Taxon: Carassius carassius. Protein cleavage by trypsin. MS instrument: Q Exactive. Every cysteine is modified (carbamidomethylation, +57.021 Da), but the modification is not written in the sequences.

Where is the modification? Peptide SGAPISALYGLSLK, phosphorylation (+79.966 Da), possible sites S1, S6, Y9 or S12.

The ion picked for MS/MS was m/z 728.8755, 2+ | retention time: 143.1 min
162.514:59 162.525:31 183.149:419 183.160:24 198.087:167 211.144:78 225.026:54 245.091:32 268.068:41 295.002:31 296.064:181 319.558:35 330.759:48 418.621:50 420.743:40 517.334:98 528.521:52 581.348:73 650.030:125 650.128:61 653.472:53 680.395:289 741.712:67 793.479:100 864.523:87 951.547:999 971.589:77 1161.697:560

S1 fits b3 at 296.064, y9 at 951.547 and y11 at 1161.697; the alternative, S6, fails to. ion(s): y6 at 680.395, y9 at 951.547 and y11 at 1161.697 | fits: S1 | does not fit: Y9. S1, not S12, is consistent with y6 at 680.395, y9 at 951.547 and y11 at 1161.697. S1 is the site: S[Phospho]GAPISALYGLSLK.

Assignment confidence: very strong, 99%
Labelled peaks:
m/z 517.334: y5
m/z 680.395: y6
m/z 793.479: y7
m/z 864.523: y8
m/z 951.547: y9
m/z 1161.697: y11
m/z 581.348: y11^2
m/z 225.026: b2
m/z 296.064: b3
m/z 198.087: b3-98
m/z 268.068: a3
m/z 183.149: int. PI-28
m/z 211.144: int. PI